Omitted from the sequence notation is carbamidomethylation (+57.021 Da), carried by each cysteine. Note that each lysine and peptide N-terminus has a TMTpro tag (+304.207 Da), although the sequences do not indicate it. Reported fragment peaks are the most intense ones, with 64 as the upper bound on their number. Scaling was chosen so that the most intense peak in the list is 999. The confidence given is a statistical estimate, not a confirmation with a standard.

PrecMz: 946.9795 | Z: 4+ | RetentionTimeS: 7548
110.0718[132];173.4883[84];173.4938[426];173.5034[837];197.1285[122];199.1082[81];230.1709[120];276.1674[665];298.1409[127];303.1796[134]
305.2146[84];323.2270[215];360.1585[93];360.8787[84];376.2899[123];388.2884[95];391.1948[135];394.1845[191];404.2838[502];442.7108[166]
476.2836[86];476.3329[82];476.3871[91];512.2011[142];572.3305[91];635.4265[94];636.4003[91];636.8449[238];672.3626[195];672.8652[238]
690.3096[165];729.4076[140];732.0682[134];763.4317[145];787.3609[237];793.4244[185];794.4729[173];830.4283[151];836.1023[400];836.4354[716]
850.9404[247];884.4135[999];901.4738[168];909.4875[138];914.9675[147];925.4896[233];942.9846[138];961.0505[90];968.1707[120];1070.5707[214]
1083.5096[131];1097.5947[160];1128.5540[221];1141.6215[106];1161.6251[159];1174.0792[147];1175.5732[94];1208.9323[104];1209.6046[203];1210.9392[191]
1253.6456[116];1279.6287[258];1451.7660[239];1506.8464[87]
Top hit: RVPEVEEEALEDEEKDPVAQPPPSDDTR - 90%
Mods: only the fixed ones
Molecular formula: C149[13C]14H260N38[15N]4O60
Mass error: -1.2 ppm
Bonds covered: 11 of 27
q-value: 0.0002
Organism: Mus musculus
Precursor neutral mass: 3783.889 Da
Annotation:
| m/z | ion |
|---|---|
| 276.17 | y2 |
| 305.21 | intact tag |
| 391.19 | y3 |
| 394.18 | y7(2+) |
| 442.71 | y8(2+) |
| 512.20 | int. PPSDD |
| 636.84 | b8(2+) |
| 672.36 | b9(2+) |
| 672.87 | b9(2+)+i |
| 690.31 | y6 |
| 787.36 | y7 |
| 793.42 | b11(2+) |
| 836.10 | b16(3+) |
| 836.44 | b16(3+)+i |
| 850.94 | b12(2+) |
| 884.41 | y8 |
| 901.47 | b18(3+) |
| 1083.51 | y10 |
| 1253.65 | b16(2+) |
| 1279.63 | y12 |

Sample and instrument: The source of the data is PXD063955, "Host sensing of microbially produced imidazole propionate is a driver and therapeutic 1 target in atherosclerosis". Organism(s): Mus musculus. Digestion protease: trypsin. Fragmentation was carried out by HCD, with Orbitrap Fusion as the instrument.